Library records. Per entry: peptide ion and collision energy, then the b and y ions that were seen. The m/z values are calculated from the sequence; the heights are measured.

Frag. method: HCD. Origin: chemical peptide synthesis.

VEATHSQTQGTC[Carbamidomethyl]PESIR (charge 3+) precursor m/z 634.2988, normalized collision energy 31
175.119=88 <y1>
229.118=207 <b2>
288.203=27 <y2>
300.155=17 <b3>
301.169=153 <y5++>
375.235=107 <y3>
377.180=23 <b7++>
381.184=92 <y6++>
427.704=32 <b8++>
491.733=26 <b9++>
504.278=71 <y4>
520.244=48 <b10++>
538.262=41 <b5>
570.768=21 <b11++>
601.330=999 <y5>
625.294=53 <b6>
750.847=67 <y13++>
753.353=82 <b7>
761.361=338 <y6>
801.370=20 <y14++>
836.889=90 <y15++>
854.400=88 <b8>
862.409=99 <y7>
901.410=117 <y16++>
919.430=408 <y8>
982.459=50 <b9>
1039.480=38 <b10>
1047.489=64 <y9>
1140.528=27 <b11>
1148.536=40 <y10>
1276.595=31 <y11>
1363.627=42 <y12>

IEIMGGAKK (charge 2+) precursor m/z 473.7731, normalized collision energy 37
147.113=139 <y1>
243.134=999 <b2>
275.208=288 <y2>
296.168=50 <y6++>
346.245=75 <y3>
352.710=11 <y7++>
356.218=66 <b3>
403.266=109 <y4>
460.288=557 <y5>
591.328=650 <y6>
601.301=8 <b6>
704.412=653 <y7>
833.455=320 <y8>

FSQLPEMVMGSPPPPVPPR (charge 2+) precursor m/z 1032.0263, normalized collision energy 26
175.119=29 <y1>
363.166=311 <b3>
369.224=532 <y3>
476.250=256 <b4>
662.398=26 <y6>
702.346=29 <b6>
759.451=127 <y7>
794.405=401 <y15++>
833.386=39 <b7>
850.947=67 <y16++>
856.504=999 <y8>
932.455=163 <b8>
943.536=127 <y9>
1000.557=466 <y10>
1063.495=93 <b9>
1131.598=366 <y11>
1207.549=194 <b11>
1230.666=182 <y12>
1587.802=340 <y15>

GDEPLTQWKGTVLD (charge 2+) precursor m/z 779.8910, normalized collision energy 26
134.045=17 <y1>
173.056=136 <b2>
247.129=460 <y2>
302.098=93 <b3>
346.197=37 <y3>
399.151=93 <b4>
447.245=6 <y4>
504.266=21 <y5>
512.235=111 <b5>
524.277=11 <y9++>
580.819=3 <y10++>
607.296=52 <b11++>
613.283=115 <b6>
629.346=999 <y11++>
632.361=164 <y6>
656.830=112 <b12++>
693.867=38 <y12++>
713.372=84 <b13++>
741.341=95 <b7>
818.441=286 <y7>
927.421=55 <b8>
946.499=139 <y8>
1047.547=293 <y9>
1055.516=13 <b9>
1112.537=19 <b10>
1160.631=66 <y10>
1213.585=92 <b11>
1257.684=150 <y11>
1312.653=207 <b12>
1386.726=3 <y12>